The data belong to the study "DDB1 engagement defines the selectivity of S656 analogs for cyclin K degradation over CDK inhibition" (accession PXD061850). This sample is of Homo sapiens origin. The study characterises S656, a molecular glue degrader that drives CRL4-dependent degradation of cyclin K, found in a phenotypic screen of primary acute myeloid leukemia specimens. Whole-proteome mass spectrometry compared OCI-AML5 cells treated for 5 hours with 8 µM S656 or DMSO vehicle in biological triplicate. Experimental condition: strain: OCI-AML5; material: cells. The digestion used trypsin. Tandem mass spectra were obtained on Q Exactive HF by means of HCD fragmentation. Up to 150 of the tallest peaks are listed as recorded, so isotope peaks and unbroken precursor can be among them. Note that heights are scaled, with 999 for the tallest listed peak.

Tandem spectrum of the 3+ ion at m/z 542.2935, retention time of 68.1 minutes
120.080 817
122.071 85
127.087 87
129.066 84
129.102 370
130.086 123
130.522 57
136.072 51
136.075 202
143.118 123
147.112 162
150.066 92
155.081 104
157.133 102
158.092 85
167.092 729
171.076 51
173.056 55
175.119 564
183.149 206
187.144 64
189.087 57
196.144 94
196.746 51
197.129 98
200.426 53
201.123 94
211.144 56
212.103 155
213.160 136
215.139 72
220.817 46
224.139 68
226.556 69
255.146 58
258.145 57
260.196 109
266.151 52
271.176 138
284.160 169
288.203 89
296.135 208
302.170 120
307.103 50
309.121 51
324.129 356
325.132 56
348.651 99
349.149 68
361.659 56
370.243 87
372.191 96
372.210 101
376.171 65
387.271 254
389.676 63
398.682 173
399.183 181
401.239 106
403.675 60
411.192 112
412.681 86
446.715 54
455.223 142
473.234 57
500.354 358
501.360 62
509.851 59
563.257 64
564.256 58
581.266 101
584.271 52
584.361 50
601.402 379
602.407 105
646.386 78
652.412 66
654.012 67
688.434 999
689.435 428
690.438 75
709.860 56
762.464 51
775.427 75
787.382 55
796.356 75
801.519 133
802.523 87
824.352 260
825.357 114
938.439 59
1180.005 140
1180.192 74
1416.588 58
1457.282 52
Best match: H[Carbamidomethyl]EKEDGAISTIVLR (prob. 45%); [Carbamidomethyl]-HEKEDGAISTIVLR (prob. 25%)
Too few site-determining ions to place the modification firmly.
Neutral mass: 1623.859 Da
Labelled peaks (top candidate):
688.434 → y6
167.092 → a1
175.119 → y1
689.435 → y6 13C
601.402 → y5
500.354 → y4
324.129 → b2
824.352 → b7
387.271 → y3
296.135 → a2
284.160 → IST-H2O internal
271.176 → y2-NH3
213.160 → IV internal
801.519 → y7
302.170 → IST internal
825.357 → b7 13C
401.239 → STIV internal
602.407 → y5 13C
581.266 → b4
348.651 → b5(2+)
197.129 → TI-H2O internal
201.123 → IS internal
288.203 → y2
370.243 → y3-NH3
802.523 → y7 13C
412.681 → b7(2+)
158.092 → y1-NH3
129.066 → GA internal
690.438 → y6 13C2
796.356 → a7
215.139 → TI internal
349.149 → b5(2+) 13C
563.257 → b10(2+)
187.144 → TI-CO internal
501.360 → y4 13C
403.675 → b7-H2O(2+)
258.145 → EK internal
189.087 → ST internal
325.132 → b2 13C
173.056 → DG internal
171.076 → ST-H2O internal